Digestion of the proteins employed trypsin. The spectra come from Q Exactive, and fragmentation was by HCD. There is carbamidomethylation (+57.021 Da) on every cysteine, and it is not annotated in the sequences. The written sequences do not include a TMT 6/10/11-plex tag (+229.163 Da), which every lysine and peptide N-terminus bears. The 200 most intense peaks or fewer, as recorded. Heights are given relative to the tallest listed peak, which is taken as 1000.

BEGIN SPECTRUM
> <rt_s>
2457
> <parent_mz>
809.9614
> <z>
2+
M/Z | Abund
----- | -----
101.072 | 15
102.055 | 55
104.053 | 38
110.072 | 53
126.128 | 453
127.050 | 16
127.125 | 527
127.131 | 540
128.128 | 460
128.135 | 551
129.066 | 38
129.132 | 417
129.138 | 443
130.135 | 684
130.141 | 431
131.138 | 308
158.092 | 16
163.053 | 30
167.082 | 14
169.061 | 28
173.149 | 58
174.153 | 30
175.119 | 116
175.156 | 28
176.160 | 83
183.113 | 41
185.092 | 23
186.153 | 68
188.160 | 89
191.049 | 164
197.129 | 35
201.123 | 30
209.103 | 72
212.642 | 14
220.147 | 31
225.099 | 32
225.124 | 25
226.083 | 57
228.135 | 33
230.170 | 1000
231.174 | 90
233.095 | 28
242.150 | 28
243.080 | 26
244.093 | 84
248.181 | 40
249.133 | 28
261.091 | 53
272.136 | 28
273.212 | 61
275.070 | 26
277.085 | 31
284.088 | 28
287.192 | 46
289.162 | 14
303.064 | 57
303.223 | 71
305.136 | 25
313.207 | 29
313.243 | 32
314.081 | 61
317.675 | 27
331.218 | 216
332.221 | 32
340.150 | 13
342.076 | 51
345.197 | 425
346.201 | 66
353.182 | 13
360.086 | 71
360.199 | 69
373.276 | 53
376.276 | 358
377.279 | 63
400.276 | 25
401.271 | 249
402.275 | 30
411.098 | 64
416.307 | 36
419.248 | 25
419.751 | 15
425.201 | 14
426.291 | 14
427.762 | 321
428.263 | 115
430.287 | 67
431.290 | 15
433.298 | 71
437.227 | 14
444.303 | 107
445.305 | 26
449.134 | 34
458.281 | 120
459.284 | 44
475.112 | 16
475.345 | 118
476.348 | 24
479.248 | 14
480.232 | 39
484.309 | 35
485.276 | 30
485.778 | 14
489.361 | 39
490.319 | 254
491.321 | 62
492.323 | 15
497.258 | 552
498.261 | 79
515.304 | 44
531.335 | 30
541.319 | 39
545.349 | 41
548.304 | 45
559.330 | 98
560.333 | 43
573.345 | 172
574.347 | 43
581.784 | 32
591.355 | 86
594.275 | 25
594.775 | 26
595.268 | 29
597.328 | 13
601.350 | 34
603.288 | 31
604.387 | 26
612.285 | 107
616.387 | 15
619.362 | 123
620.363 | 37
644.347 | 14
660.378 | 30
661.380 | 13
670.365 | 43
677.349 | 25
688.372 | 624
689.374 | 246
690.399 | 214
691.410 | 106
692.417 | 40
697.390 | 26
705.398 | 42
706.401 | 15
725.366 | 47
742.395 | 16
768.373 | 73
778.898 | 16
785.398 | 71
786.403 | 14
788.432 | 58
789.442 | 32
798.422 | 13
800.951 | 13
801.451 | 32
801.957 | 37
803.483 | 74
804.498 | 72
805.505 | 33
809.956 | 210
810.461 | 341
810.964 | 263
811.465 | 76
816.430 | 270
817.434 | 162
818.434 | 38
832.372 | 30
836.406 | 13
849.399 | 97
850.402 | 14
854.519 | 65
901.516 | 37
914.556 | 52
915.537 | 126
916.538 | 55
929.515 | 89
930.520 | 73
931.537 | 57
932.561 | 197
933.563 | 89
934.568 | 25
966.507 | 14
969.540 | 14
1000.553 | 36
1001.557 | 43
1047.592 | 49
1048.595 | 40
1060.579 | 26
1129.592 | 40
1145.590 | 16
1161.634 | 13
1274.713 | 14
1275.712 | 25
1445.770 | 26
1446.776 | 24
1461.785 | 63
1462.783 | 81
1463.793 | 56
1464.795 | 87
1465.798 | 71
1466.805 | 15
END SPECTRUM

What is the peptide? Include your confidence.
DLTEQIAEGGK
Match probability: 0.90

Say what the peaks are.
101.072: imm(Q)
102.055: imm(E)
126.128: reporter
127.125: reporter
127.131: reporter
128.128: reporter
128.135: reporter
129.132: reporter
129.138: reporter
130.135: reporter
130.141: reporter
131.138: reporter
226.083: internal-EGG-H2O
230.170: cleaved tag
231.174: cleaved tag isotope
244.093: internal-EGG
345.197: b1
346.201: b1 isotope
376.276: y1
377.279: y1 isotope
430.287: a2
431.290: a2 isotope
433.298: y2
458.281: b2
459.284: b2 isotope
490.319: y3
491.321: y3 isotope
492.323: y3 2nd isotope
531.335: a3
541.319: b3-H2O
559.330: b3
560.333: b3 isotope
601.350: y4-H2O
619.362: y4
620.363: y4 isotope
660.378: a4
661.380: a4 isotope
670.365: b4-H2O
688.372: b4
689.374: b4 isotope
690.399: y5
788.432: a5
789.442: a5 isotope
798.422: b5-H2O
800.951: parent-H2O++
801.451: parent-NH3++
801.957: parent-NH3++ isotope
803.483: y6
809.956: parent++
810.461: parent++ isotope
810.964: parent++ 2nd isotope
811.465: parent++ 3rd isotope
816.430: b5
817.434: b5 isotope
818.434: b5 2nd isotope
901.516: a6
929.515: b6
930.520: b6 isotope
931.537: y7
1000.553: b7
1001.557: b7 isotope
1060.579: y8
1129.592: b8
1161.634: y9
1274.713: y10

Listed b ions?
b1, b2, b3, b4, b5, b6, b7 and b8.

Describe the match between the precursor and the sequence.
Since the calculated m/z is 809.9562, the error works out to +6.4 ppm.

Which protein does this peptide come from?
Myosin-2 (Myh2, G3UW82), residues 1518 to 1528 (not unique: other genes encoding it, 3).

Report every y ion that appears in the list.
y1, y2, y3, y4, y5, y6, y7, y8, y9 and y10.